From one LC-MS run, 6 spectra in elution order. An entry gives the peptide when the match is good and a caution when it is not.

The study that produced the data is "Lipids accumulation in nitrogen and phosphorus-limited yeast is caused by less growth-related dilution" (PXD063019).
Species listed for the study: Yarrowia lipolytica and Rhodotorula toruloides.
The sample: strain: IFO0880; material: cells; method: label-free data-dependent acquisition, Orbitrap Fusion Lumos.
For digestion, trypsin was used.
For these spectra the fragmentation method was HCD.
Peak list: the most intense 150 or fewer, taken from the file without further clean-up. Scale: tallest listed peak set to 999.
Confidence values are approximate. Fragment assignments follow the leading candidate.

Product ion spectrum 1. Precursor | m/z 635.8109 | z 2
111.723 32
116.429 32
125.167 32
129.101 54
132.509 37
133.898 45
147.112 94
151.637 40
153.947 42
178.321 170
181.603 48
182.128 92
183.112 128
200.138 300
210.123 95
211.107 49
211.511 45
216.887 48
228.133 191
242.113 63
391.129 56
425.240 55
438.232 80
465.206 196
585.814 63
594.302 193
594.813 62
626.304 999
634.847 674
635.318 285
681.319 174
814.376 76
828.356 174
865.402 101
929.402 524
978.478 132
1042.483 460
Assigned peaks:
- 147.112: y1 +K
- 438.232: y3 +YQ
- 681.319: y5 +NE
- 828.356: y6 +M(ox)
- 929.402: y7 +T
- 465.206: y7^2+
- 1042.483: y8 +I
- 228.133: b2 +QV
- 129.101: y1-H2O
- 865.402: y7-CH4SO
- 210.123: b2-H2O
- 211.107: b2-NH3
- 425.240: b4-NH3
- 814.376: b7-H2O
- 200.138: a2
- 626.304: precursor-H2O^2+
- 391.129: M(ox)NE internal
Rank 1: QVITM(ox)NEYQK as its M+1 isotope
Confidence: 0.99
Matched intensity: 62%; Bonds covered: 6 of 9; Measured neutral mass: 1269.607 Da (M+1 peak); Residues the ladder does not order: Q1-V2, N6-E7, Y8-Q9

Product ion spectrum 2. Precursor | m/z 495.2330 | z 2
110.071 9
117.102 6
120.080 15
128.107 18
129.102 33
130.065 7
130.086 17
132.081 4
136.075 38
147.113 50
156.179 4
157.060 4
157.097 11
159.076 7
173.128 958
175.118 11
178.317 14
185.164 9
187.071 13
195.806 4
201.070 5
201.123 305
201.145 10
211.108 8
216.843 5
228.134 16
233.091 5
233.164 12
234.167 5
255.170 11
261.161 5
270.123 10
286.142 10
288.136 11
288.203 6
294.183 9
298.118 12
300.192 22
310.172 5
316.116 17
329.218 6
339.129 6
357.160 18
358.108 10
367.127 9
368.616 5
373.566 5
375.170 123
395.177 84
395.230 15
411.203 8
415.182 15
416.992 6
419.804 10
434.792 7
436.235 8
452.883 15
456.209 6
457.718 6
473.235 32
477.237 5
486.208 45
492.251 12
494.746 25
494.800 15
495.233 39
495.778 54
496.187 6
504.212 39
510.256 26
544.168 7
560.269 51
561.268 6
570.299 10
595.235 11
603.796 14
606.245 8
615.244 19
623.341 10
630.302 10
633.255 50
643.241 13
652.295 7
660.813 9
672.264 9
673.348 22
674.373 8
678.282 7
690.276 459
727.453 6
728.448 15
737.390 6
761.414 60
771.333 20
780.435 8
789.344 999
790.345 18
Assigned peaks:
- 147.113: y1 +K
- 375.170: y2 +C(nem)
- 504.212: y3 +E
- 633.255: y4 +E
- 690.276: y5 +G
- 789.344: y6 +V
- 395.177: y6^2+
- 201.123: b2 +SI
- 300.192: b3 +V
- 129.102: y1-H2O
- 130.086: y1-NH3
- 357.160: y2-H2O
- 615.244: y4-H2O
- 672.264: y5-H2O
- 771.333: y6-H2O
- 173.128: a2
- 495.233: precursor^2+
- 157.097: VG internal
- 159.076: GE-CO internal
- 187.071: GE internal
- 286.142: VGE internal
- 316.116: GEE internal
- 358.108: EC(nem) internal
- 415.182: VGEE internal
- 544.168: GEEC(nem) internal
- 790.345: y6 isotope
Rank 1: SIVGEEC(nem)K
Confidence: 0.99
Mass error: -2.1 ppm; Matched intensity: 79%; Bonds covered: 6 of 7; Measured neutral mass: 988.451 Da; Residues the ladder does not order: S1-I2

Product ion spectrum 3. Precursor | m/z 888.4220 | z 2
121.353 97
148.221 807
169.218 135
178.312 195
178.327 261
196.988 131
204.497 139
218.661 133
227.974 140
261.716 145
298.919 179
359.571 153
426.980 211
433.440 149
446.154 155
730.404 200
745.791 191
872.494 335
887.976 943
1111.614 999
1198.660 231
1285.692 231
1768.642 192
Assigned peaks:
- 872.494: y10
- 1111.614: y13 +PAA
- 1198.660: y14 +S
- 1285.692: y15 +S
Rank 1: SDSNSSSPAAAAVVN(deam)GAAAK
Confidence: 0.75
Measured neutral mass: 1774.829 Da

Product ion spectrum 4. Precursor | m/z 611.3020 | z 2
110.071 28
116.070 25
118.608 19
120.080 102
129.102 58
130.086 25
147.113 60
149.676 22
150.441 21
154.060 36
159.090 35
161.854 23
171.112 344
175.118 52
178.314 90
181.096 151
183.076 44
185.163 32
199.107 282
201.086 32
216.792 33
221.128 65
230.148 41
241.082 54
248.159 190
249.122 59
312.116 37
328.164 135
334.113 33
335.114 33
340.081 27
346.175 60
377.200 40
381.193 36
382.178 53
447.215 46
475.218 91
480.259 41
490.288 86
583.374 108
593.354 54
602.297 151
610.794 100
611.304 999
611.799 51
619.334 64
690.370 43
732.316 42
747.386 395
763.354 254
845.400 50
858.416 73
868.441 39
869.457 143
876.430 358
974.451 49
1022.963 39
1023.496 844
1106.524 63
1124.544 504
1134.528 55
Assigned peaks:
- 147.113: y1 +K
- 248.159: y2 +T
- 377.200: y3 +E
- 490.288: y4 +L
- 619.334: y5 +E
- 690.370: y6 +A
- 747.386: y7 +G
- 876.430: y8 +E
- 1023.496: y9 +F
- 1124.544: y10 +T
- 199.107: b2 +PT
- 346.175: b3 +F
- 475.218: b4 +E
- 732.316: b7 +GAE
- 845.400: b8 +L
- 974.451: b9 +E
- 129.102: y1-H2O
- 130.086: y1-NH3
- 230.148: y2-H2O
- 858.416: y8-H2O
- 1106.524: y10-H2O
- 181.096: b2-H2O
- 328.164: b3-H2O
- 171.112: a2
- 602.297: precursor-H2O^2+
- 611.304: precursor^2+
- 183.076: AE-H2O internal
- 201.086: AE internal
- 221.128: TF-CO internal
- 249.122: TF internal
- 120.080: Imm-F
Rank 1: PTFEGAELETK
Confidence: 0.99
Mass error: -2.5 ppm; Matched intensity: 77%; Bonds covered: 10 of 10; Measured neutral mass: 1220.589 Da; Residues the ladder does not order: none

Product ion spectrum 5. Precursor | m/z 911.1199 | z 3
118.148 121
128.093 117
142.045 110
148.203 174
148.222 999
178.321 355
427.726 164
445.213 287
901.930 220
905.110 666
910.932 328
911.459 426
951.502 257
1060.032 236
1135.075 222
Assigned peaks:
- 445.213: y4
- 427.726: y8^2+
- 951.502: y9 +P
- 1060.032: y20^2+
- 1135.075: b23-H2O^2+
- 905.110: precursor-H2O^3+
Rank 1: QPAASSAPFVRPSSDPNAPPPSKPPTM
Confidence: 0.60
Measured neutral mass: 2730.338 Da

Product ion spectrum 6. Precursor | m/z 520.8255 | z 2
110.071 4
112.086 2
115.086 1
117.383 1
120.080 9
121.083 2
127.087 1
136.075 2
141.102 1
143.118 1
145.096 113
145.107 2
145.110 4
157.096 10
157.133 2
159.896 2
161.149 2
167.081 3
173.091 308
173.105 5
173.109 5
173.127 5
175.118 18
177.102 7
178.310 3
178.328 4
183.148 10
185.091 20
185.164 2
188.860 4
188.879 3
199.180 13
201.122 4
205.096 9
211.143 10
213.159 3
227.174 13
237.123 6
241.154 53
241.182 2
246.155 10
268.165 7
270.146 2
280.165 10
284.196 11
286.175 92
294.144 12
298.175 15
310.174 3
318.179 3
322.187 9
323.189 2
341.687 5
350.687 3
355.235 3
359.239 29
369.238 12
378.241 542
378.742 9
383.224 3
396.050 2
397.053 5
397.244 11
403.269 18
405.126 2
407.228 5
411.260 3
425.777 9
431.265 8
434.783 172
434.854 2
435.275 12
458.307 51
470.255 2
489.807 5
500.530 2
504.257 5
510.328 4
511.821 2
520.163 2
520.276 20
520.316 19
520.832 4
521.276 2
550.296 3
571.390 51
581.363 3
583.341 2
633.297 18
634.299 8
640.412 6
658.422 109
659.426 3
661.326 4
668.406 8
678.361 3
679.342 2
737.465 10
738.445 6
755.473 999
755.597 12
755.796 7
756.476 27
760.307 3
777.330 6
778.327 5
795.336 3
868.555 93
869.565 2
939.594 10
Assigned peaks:
- 175.118: y1 +R
- 246.155: y2 +A
- 359.239: y3 +L
- 458.307: y4 +V
- 571.390: y5 +L
- 658.422: y6 +S
- 755.473: y7 +P
- 378.241: y7^2+
- 868.555: y8 +L
- 434.783: y8^2+
- 939.594: y9 +A
- 173.091: b2 +TA
- 286.175: b3 +L
- 383.224: b4 +P
- 470.255: b5 +S
- 583.341: b6 +L
- 640.412: y6-H2O
- 737.465: y7-H2O
- 738.445: y7-NH3
- 369.238: y7-H2O^2+
- 425.777: y8-H2O^2+
- 268.165: b3-H2O
- 145.096: a2
- 355.235: a4
- 511.821: precursor-H2O^2+
- 157.096: PS-CO internal
- 167.081: PS-H2O internal
- 173.127: SL-CO internal
- 183.148: LP-CO internal
- 185.091: PS internal
- 185.164: LV-CO internal
- 201.122: SL internal
- 211.143: LP internal
- 213.159: LV internal
- 280.165: LPS-H2O internal
- 284.196: VLA internal
- 298.175: LPS internal
- 397.244: PSLV internal
- 411.260: LPSL internal
- 510.328: PSLVL internal
- 581.363: PSLVLA internal
- 112.086: Imm-R-NH3
- 378.742: y7^2+ isotope
- 659.426: y6 isotope
- 756.476: y7 isotope
- 869.565: y8 isotope
Rank 1: TALPSLVLAR
Confidence: 0.99
Mass error: -2.4 ppm; Matched intensity: 88%; Bonds covered: 9 of 9; Measured neutral mass: 1039.636 Da; Residues the ladder does not order: none